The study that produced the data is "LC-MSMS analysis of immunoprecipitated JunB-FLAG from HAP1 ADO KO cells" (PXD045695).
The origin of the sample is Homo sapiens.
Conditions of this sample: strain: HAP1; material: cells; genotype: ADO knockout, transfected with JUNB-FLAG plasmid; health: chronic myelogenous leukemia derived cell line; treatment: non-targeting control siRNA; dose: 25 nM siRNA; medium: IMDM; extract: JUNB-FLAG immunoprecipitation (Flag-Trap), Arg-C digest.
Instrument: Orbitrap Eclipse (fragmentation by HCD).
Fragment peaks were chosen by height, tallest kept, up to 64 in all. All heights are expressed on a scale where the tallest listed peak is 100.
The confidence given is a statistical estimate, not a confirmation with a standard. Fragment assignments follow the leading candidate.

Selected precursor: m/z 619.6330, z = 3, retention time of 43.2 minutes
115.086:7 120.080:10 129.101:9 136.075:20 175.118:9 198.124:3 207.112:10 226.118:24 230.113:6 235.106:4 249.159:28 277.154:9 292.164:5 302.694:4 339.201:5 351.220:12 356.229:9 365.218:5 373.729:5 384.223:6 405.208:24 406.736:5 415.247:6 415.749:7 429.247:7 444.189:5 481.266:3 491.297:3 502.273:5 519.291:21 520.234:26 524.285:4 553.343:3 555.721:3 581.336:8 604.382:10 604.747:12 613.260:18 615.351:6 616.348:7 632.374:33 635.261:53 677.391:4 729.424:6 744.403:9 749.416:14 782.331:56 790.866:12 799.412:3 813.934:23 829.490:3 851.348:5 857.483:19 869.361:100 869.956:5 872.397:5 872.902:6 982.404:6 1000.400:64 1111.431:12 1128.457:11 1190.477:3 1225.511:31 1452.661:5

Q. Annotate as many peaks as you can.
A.
175.118: y1
405.208: y3
520.234: y4
635.261: y5
782.331: y6
869.361: y7
1000.400: y8
1128.457: y9
1225.511: y10
613.260: y10++
790.866: y13++
872.397: y14++
277.154: b2
519.291: b4
632.374: b5
729.424: b6
365.218: b6++
857.483: b7
429.247: b7++
1452.661: b12
851.348: y7-H2O
1111.431: y9-NH3
555.721: y9-H2O++
604.747: y10-NH3++
615.351: b5-NH3
249.159: a2
491.297: a4
604.382: a5
829.490: a7
198.124: PQ-CO internal
207.112: SF-CO internal
226.118: PQ internal
235.106: SF internal
292.164: YK internal
339.201: IPQ internal
356.229: KNI internal
444.189: PQMS internal
120.080: F immonium
136.075: Y immonium
872.902: y14++ isotope

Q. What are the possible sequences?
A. LYKNIPQMSFDDTER (99%)

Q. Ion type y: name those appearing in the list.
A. y1, y3, y4, y5, y6, y7, y8, y9, y10, y13 and y14.

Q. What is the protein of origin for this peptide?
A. PITH domain-containing protein 1 (PITHD1, Q9GZP4), residues 107 to 121.

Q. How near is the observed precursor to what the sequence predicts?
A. Against the calculated m/z of 619.6331, the error is -0.1 ppm.